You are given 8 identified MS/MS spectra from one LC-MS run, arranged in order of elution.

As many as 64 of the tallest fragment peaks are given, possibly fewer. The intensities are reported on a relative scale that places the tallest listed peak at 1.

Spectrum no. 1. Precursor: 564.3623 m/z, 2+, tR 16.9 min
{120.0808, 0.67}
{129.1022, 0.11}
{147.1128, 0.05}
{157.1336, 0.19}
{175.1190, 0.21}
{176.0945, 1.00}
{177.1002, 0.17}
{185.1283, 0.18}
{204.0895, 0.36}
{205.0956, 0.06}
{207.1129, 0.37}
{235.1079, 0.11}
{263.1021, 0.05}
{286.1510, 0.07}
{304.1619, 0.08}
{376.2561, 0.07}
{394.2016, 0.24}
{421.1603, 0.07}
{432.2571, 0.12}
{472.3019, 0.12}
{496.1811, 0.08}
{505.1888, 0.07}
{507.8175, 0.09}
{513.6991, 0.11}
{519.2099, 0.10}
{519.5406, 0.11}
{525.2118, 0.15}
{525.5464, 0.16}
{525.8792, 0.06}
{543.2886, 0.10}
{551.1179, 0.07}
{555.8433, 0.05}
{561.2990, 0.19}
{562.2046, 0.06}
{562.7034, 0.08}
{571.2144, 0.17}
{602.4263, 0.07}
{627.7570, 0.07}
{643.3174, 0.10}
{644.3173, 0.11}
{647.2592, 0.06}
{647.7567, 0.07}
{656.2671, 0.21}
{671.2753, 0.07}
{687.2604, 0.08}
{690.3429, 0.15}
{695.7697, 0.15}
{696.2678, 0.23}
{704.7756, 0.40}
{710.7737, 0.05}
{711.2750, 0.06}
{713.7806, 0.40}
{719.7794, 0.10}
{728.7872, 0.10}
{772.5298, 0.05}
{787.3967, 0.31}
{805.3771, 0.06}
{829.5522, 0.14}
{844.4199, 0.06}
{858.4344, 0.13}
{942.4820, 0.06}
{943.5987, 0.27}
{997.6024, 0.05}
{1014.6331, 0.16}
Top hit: IANGGILITKK
Probability correct: 99%
Lower-ranked matches: -
Peak labels:
| m/z | ion |
|---|---|
| 943.5987 | y9 |
| 157.1336 | a2 |
| 185.1283 | b2 |
| 1014.6331 | y10 |
| 829.5522 | y8 |
| 472.3019 | y9 2+ |
| 129.1022 | y1-H2O |
| 507.8175 | y10 2+ |
| 602.4263 | y5 |
| 376.2561 | y3 |
| 555.8433 | p-NH3 2+ |
| 147.1128 | y1 |
| 772.5298 | y7 |
| 997.6024 | y10-NH3 |

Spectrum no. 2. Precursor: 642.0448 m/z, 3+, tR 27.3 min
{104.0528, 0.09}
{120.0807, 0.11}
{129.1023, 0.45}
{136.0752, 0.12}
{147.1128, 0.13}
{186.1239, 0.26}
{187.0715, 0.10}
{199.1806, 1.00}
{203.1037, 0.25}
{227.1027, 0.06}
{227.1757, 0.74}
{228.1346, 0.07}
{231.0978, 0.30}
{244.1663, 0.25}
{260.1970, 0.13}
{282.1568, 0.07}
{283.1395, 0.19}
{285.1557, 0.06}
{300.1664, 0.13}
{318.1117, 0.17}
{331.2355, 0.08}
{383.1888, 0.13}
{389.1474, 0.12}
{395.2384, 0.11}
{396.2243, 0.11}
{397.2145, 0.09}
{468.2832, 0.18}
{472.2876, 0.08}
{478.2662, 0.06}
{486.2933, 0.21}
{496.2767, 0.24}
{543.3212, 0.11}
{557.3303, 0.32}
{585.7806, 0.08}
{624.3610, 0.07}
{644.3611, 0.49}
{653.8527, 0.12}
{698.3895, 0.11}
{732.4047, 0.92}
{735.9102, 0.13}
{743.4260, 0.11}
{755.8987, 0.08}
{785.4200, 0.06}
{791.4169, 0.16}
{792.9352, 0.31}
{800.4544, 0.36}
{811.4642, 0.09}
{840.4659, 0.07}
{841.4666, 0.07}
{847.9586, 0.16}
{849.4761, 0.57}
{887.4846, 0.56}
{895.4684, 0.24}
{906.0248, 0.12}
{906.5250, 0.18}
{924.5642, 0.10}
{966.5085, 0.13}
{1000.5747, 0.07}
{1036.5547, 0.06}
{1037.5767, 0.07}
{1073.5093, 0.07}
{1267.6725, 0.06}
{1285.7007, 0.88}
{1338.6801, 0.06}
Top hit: ILINGKPSTLSGVSPEALK
Probability correct: 99%
Lower-ranked matches: -
Peak labels:
| m/z | ion |
|---|---|
| 199.1806 | a2 |
| 1285.7007 | y13 |
| 227.1757 | b2 |
| 849.4761 | y17 2+ |
| 887.4846 | y9 |
| 644.3611 | y6 |
| 129.1023 | y1-H2O |
| 800.4544 | y8 |
| 557.3303 | y5 |
| 792.9352 | y16 2+ |
| 186.1239 | internal GK |
| 906.5250 | y18 2+ M+1 |
| 147.1128 | y1 |
| 260.1970 | y2 |
| 300.1664 | internal NGK |
| 735.9102 | y15 2+ |
| 906.0248 | y18 2+ |
| 743.4260 | y7 |
| 698.3895 | y14-H2O 2+ |
| 331.2355 | y3 |
| 1000.5747 | y10 |
| 228.1346 | internal IN |
| 840.4659 | y17-H2O 2+ |
| 227.1027 | internal PE |
| 285.1557 | internal ING |

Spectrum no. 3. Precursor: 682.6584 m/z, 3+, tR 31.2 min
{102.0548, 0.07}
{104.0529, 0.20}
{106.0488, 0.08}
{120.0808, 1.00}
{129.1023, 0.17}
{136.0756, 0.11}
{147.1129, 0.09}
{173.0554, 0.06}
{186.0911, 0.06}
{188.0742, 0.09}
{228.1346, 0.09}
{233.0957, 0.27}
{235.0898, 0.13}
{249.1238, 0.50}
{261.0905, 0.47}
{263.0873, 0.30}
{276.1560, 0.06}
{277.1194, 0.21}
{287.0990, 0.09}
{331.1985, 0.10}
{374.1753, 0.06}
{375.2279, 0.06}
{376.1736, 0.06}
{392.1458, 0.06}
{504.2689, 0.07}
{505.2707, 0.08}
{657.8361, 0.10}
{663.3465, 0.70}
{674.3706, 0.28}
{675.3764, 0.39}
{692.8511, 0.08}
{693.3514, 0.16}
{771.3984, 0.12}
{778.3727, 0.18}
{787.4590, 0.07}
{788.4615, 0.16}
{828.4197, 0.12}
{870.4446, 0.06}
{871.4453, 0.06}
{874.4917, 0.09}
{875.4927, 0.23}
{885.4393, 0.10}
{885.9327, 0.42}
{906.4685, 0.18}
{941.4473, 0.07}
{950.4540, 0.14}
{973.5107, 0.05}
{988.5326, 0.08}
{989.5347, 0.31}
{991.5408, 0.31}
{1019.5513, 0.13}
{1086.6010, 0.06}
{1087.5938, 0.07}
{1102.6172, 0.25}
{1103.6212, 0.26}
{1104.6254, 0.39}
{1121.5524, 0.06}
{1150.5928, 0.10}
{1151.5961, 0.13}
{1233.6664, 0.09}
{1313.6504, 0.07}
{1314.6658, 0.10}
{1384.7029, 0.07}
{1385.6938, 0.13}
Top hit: FEDNGVAYMIKDPEVYR
Probability correct: 99%
Lower-ranked matches: -
Peak labels:
| m/z | ion |
|---|---|
| 120.0808 | imm F |
| 663.3465 | y5 |
| 249.1238 | a2 |
| 277.1194 | b2 |
| 104.0529 | imm M |
| 906.4685 | y7 |
| 778.3727 | y6 |
| 1151.5961 | y9 M+1 |
| 1019.5513 | y8 |
| 136.0756 | imm Y |
| 1150.5928 | y9 |
| 228.1346 | internal GVA |
| 287.0990 | internal DNG |
| 692.8511 | y11 2+ |
| 941.4473 | y16-NH3 2+ |
| 102.0548 | imm E |
| 1313.6504 | y10 |
| 1384.7029 | y11 |
| 392.1458 | b3 |
Likely interfering peptide: MELNSIGLEVEK, charge 2, m/z 681.35; its peaks: y1 147.1129, b2 261.0905, y2 276.1560, b3 374.1753, y4 504.2689, y6 674.3706, y7 787.4590, y8 874.4917, y9 988.5326

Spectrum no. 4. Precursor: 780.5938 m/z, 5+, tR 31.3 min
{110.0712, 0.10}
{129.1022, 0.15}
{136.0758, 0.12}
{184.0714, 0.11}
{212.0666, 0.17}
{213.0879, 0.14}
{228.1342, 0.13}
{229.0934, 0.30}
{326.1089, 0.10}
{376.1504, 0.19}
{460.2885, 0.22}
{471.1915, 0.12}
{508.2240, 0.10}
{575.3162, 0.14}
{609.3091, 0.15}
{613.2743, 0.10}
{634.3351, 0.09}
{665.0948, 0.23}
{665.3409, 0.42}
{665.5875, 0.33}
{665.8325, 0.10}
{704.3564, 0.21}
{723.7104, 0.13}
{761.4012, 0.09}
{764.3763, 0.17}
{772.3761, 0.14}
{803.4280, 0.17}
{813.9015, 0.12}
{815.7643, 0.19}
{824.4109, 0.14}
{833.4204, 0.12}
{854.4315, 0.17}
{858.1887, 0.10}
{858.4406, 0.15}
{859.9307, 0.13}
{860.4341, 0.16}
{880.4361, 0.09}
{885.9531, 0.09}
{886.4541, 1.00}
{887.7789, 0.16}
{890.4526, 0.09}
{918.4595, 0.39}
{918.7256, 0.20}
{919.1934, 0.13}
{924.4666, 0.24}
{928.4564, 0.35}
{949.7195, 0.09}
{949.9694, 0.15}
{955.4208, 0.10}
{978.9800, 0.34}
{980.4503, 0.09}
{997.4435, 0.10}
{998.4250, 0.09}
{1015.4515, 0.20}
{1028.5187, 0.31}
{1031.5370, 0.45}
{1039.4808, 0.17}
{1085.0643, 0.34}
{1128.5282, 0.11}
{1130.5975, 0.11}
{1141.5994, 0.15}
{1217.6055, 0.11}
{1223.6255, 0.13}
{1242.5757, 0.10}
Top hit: NNNQVDKDSLNPDYILVTHAHQDHVLDVEDIATR
Probability correct: 90%
Lower-ranked matches: -
Peak labels:
| m/z | ion |
|---|---|
| 886.4541 | y23 3+ |
| 1031.5370 | y9 |
| 918.4595 | y8 |
| 928.4564 | y16 2+ |
| 1085.0643 | y19 2+ |
| 978.9800 | y17 2+ |
| 1028.5187 | y18 2+ |
| 229.0934 | b2 |
| 924.4666 | y24 3+ |
| 460.2885 | y4 |
| 704.3564 | y6 |
| 1015.4515 | b9 |
| 815.7643 | y21 3+ |
| 376.1504 | internal PDY |
| 803.4280 | y7 |
| 212.0666 | b2-NH3 |
| 860.4341 | y15 2+ M+1 |
| 1141.5994 | y20 2+ |
| 824.4109 | y14 2+ |
| 575.3162 | y5 |
| 213.0879 | internal PD |
| 723.7104 | y19 3+ |
| 859.9307 | y15 2+ |
| 228.1342 | internal QV |
| 136.0758 | imm Y |
| 471.1915 | b4 |
| 1128.5282 | b10 |
| 1130.5975 | y10 |
| 508.2240 | b9 2+ |
| 997.4435 | b9-H2O |
| 1242.5757 | b11 |
| 326.1089 | b3-NH3 |
| 110.0712 | imm H |
| 613.2743 | b11-NH3 2+ |
| 998.4250 | b9-NH3 |
| 761.4012 | y20 3+ |
| 634.3351 | y11 2+ |

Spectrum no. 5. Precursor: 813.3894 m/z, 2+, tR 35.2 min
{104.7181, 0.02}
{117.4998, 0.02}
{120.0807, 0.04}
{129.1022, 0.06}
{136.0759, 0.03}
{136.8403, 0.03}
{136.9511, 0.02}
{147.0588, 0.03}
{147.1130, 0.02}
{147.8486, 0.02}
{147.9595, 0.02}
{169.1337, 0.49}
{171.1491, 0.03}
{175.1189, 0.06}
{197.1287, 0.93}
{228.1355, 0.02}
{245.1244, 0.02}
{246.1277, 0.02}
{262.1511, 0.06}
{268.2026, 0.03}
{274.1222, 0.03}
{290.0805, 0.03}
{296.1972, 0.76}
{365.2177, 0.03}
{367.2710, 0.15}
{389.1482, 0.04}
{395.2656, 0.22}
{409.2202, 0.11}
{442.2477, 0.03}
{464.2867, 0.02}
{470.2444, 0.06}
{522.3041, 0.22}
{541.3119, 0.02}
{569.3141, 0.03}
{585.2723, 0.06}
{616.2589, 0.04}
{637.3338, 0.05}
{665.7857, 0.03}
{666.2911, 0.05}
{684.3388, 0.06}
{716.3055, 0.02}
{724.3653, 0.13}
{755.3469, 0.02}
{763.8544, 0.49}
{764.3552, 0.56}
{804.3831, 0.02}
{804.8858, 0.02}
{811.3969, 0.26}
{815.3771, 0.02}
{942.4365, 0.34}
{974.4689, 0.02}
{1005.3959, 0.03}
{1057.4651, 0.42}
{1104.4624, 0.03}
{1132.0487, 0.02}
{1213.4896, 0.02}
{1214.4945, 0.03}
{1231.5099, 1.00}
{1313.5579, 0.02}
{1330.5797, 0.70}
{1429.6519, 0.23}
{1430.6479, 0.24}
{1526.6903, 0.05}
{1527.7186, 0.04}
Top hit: VPVVC[+71.0371]DMSSDIFSR
Probability correct: 90%
Lower-ranked matches: -
Peak labels:
| m/z | ion |
|---|---|
| 1231.5099 | y10 |
| 197.1287 | b2 |
| 296.1972 | b3 |
| 1330.5797 | y11 |
| 764.3552 | y13 2+ M+1 |
| 169.1337 | a2 |
| 763.8544 | y13 2+ |
| 1057.4651 | y9 |
| 942.4365 | y8 |
| 811.3969 | y7 |
| 1430.6479 | y12 M+1 |
| 1429.6519 | y12 |
| 395.2656 | b4 |
| 522.3041 | y4 |
| 367.2710 | a4 |
| 724.3653 | y6 |
| 409.2202 | y3 |
| 175.1189 | y1 |
| 684.3388 | b6 |
| 470.2444 | internal PVVC[+71.0371] |
| 262.1511 | y2 |
| 585.2723 | internal PVVC[+71.0371]D |
| 637.3338 | y5 |
| 1526.6903 | y13 |
| 616.2589 | y10 2+ |
| 389.1482 | internal VC[+71.0371]D |
| 120.0807 | imm F |
| 569.3141 | b5 |
| 268.2026 | a3 |
| 290.0805 | internal C[+71.0371]D |
| 274.1222 | internal VC[+71.0371] |
| 1214.4945 | y10-NH3 |
| 1104.4624 | b10 |
| 804.8858 | p-H2O 2+ M+1 |
| 1313.5579 | y11-NH3 |
| 804.3831 | p-H2O 2+ |
| 815.3771 | b7 |
| 755.3469 | y13-NH3 2+ |
| 1213.4896 | y10-H2O |
| 246.1277 | internal VC[+71.0371]-CO |
| 245.1244 | y2-NH3 |

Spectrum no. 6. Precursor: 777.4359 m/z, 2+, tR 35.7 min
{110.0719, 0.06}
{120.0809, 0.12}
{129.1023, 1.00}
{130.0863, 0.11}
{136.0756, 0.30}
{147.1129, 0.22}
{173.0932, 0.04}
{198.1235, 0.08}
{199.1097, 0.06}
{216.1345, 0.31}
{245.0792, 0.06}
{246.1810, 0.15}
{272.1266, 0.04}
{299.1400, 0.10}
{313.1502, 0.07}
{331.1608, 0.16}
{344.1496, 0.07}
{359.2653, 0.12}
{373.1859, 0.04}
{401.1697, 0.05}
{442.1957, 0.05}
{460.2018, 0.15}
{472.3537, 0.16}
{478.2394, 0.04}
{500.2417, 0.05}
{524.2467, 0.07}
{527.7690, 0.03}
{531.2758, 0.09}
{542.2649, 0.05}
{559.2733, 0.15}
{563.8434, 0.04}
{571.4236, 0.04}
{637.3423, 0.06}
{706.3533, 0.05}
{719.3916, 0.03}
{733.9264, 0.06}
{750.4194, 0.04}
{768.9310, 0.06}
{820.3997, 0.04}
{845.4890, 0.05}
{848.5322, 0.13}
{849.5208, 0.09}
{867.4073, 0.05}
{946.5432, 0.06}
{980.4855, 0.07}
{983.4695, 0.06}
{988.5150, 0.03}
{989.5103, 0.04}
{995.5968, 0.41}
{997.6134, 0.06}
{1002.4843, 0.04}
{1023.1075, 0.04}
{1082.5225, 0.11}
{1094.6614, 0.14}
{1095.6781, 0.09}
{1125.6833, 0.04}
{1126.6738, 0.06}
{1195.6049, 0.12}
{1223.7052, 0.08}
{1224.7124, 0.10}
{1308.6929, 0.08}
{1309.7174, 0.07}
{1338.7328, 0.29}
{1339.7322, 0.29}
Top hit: SKDEVFNYVLLVK
Probability correct: 99%
Lower-ranked matches: -
Peak labels:
| m/z | ion |
|---|---|
| 129.1023 | y1-H2O |
| 995.5968 | y8 |
| 216.1345 | b2 |
| 136.0756 | imm Y |
| 1339.7322 | y11 M+1 |
| 1338.7328 | y11 |
| 147.1129 | y1 |
| 331.1608 | b3 |
| 472.3537 | y4 |
| 460.2018 | b4 |
| 559.2733 | b5 |
| 246.1810 | y2 |
| 1094.6614 | y9 |
| 848.5322 | y7 |
| 120.0809 | imm F |
| 1195.6049 | b10 |
| 359.2653 | y3 |
| 1082.5225 | b9 |
| 130.0863 | y1-NH3 |
| 1224.7124 | y10 M+1 |
| 531.2758 | a5 |
| 1308.6929 | b11 |
| 1223.7052 | y10 |
| 198.1235 | b2-H2O |
| 313.1502 | b3-H2O |
| 199.1097 | b2-NH3 |
| 245.0792 | internal DE |
| 768.9310 | p-NH3 2+ |
| 733.9264 | y12 2+ |
| 442.1957 | b4-H2O |
| 706.3533 | b6 |
| 571.4236 | y5 |
| 820.3997 | b7 |

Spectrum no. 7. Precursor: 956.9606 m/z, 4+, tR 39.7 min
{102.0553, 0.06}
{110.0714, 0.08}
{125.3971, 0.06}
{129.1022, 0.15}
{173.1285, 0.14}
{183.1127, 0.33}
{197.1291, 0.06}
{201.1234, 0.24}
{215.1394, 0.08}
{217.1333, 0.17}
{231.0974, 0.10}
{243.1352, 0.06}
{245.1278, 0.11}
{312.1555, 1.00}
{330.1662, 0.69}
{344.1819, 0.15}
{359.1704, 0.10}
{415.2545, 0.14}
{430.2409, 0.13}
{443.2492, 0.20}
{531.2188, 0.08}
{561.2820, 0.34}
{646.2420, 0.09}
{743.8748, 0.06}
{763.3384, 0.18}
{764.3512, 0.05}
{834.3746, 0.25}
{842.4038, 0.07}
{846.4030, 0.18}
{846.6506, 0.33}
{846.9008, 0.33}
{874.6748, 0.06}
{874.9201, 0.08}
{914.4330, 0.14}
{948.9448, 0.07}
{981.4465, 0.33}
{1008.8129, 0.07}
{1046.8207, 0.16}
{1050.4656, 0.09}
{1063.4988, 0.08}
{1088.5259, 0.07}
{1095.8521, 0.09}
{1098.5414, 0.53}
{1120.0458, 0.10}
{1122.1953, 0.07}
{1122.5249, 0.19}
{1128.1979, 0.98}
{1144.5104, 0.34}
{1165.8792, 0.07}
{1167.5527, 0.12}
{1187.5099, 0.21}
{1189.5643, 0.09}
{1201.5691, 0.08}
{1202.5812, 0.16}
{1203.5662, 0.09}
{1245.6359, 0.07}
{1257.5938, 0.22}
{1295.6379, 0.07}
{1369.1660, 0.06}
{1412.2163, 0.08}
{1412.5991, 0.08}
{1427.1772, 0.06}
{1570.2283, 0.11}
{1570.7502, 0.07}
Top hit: VTELPFNGDDFSVAHPALSPDETKLYFASDMPGTR
Probability correct: 99%
Lower-ranked matches: -
Peak labels:
| m/z | ion |
|---|---|
| 312.1555 | b3-H2O |
| 1128.1979 | y31 3+ |
| 330.1662 | b3 |
| 1098.5414 | y20 2+ |
| 1144.5104 | y10 |
| 561.2820 | y5 |
| 981.4465 | y9 |
| 183.1127 | b2-H2O |
| 834.3746 | y8 |
| 201.1234 | b2 |
| 1257.5938 | y11 |
| 443.2492 | b4 |
| 763.3384 | y7 |
| 217.1333 | internal PF-CO |
| 1202.5812 | y22 2+ |
| 1046.8207 | y29 3+ |
| 344.1819 | internal TEL |
| 173.1285 | a2 |
| 415.2545 | a4 |
| 914.4330 | y16 2+ |
| 430.2409 | y4 |
| 245.1278 | internal PF |
| 359.1704 | internal PFN |
| 231.0974 | internal TE |
| 1095.8521 | y30 3+ |
| 874.9201 | y32 4+ M+1 |
| 215.1394 | internal EL-CO |
| 110.0714 | imm H |
| 531.2188 | internal PFNGD |
| 1295.6379 | y24 2+ |
| 1008.8129 | y28 3+ |
| 948.9448 | y17-H2O 2+ |
| 1165.8792 | y32 3+ |
| 243.1352 | internal EL |
| 874.6748 | y32 4+ |
| 743.8748 | y13 2+ |
| 102.0553 | imm E |
| 1369.1660 | y25 2+ |

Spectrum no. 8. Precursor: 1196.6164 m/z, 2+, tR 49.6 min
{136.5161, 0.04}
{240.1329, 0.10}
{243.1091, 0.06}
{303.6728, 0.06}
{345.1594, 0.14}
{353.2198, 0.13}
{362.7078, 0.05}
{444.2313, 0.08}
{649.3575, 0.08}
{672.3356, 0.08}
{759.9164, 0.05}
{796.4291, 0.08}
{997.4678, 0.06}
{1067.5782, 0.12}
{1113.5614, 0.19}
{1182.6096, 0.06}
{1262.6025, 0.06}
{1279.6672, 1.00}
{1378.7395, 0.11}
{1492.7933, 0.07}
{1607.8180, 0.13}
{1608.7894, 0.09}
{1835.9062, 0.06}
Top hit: IGC[+71.0371]IVDLDNVPDGTIFNQFIK
Probability correct: 90%
Lower-ranked matches: -
Peak labels:
| m/z | ion |
|---|---|
| 1279.6672 | y11 |
| 1113.5614 | b10 |
| 345.1594 | b3 |
| 1607.8180 | y14 |
| 1067.5782 | y9 |
| 1378.7395 | y12 |
| 672.3356 | b6 |
| 796.4291 | y6 |
| 649.3575 | y5 |
| 1492.7933 | y13 |
| 1182.6096 | y10 |
| 997.4678 | b9-NH3 |
| 1835.9062 | y16 |
| 243.1091 | internal NQ |

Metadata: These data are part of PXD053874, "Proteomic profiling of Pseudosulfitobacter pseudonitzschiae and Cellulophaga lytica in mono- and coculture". The study covers Cellulophaga lytica and Pseudosulfitobacter pseudonitzschiae. Protease used: trypsin. The measurements used Orbitrap Exploris 480 as the mass spectrometer and HCD for fragmentation.